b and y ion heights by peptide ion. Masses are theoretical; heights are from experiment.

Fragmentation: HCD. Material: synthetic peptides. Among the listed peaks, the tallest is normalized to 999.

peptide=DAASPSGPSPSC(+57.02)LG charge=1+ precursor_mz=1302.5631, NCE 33
187.07	35	b2+
258.11	53	b3+
349.15	96	y3+
436.19	34	y4+
442.19	24	b5+
533.24	999	y5+
586.25	112	b7+
620.27	71	y6+
683.30	27	b8+
717.32	381	y7+
770.33	151	b9+
774.35	432	y8+
861.38	86	y9+
954.42	28	b11+
958.43	952	y10+
1045.46	127	y11+
1114.45	16	b12+
1227.53	16	b13+

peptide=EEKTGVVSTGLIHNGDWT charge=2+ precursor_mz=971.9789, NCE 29
259.09	74	b2+
306.14	86	y2+
387.19	200	b3+
488.24	357	b4+
545.26	136	b5+
592.24	72	y5+
644.33	336	b6+
676.36	102	b13++
729.30	999	y6+
733.39	122	b14++
743.39	197	b7+
819.41	398	b16++
830.43	75	b8+
842.38	200	y7+
842.94	276	y16++
907.46	87	y17++
912.45	198	b17++
931.47	109	b9+
955.46	77	y8+
1012.48	294	y9+
1101.58	78	b11+
1113.53	272	y10+
1200.56	854	y11+
1214.66	104	b12+
1299.63	753	y12+
1351.72	150	b13+
1398.70	112	y13+
1455.72	433	y14+
1556.77	331	y15+

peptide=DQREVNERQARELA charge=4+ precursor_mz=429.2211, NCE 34
200.60	41	b3++
203.14	42	y2+
244.09	77	b2+
265.12	79	b4++
343.17	5	b8+++
395.88	8	y10+++
400.19	128	b3+
422.24	154	y7++
461.57	87	b11+++
486.76	299	y8++
488.28	36	y4+
490.93	482	y12+++
504.58	228	b12+++
529.24	220	b4+
533.62	236	y13+++
542.28	41	b13+++
543.79	999	y9++
559.32	37	y5+
593.32	118	y10++
628.30	27	b5+
657.84	50	y11++
687.38	44	y6+